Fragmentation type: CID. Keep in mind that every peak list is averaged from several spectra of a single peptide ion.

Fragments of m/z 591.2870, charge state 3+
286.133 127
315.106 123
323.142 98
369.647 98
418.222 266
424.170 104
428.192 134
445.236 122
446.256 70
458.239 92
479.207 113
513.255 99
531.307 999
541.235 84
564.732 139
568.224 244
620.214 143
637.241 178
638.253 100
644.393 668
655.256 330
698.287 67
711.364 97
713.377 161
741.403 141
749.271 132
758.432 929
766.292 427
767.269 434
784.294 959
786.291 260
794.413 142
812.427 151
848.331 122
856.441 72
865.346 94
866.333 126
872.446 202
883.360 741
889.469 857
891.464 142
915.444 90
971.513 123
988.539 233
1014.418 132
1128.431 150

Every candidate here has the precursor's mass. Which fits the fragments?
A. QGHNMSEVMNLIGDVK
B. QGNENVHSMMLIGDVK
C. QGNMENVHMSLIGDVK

QGHNMSEVMNLIGDVK, labeled A.

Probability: 99%
Ions assigned: 286.133 -> internal IGD; 323.142 -> b3; 418.222 -> y4; 445.236 -> y8²⁺; 458.239 -> internal VMNL; 531.307 -> y5; 564.732 -> b10²⁺; 568.224 -> b5; 637.241 -> b6-H2O; 638.253 -> b6-H2O 13C; 644.393 -> y6; 655.256 -> b6; 741.403 -> y7-NH3; 758.432 -> y7; 766.292 -> b7-H2O; 767.269 -> b7-NH3; 784.294 -> b7; 865.346 -> b8-H2O; 866.333 -> b8-NH3; 872.446 -> y8-NH3; 883.360 -> b8; 889.469 -> y8; 971.513 -> y9-NH3; 988.539 -> y9; 1014.418 -> b9; 1128.431 -> b10